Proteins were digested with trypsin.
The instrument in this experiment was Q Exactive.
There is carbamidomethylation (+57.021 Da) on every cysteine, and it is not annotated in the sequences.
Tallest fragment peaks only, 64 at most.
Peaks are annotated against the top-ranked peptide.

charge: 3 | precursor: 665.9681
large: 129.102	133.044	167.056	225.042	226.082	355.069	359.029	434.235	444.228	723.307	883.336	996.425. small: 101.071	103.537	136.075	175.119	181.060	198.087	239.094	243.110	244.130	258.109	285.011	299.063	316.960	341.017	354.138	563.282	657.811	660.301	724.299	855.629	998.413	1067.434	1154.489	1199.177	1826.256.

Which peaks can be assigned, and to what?
175.12 = y1; 434.24 = y4; 563.28 = y5; 723.31 = y6; 883.34 = y7; 996.43 = y8; 1154.49 = y10; 243.11 = b2; 226.08 = b2-NH3; 354.14 = b3-NH3; 101.07 = a1; 133.04 = Imm-C(cam)

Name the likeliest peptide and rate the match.
#1 QNQEVDKSALCCEATSR, 99%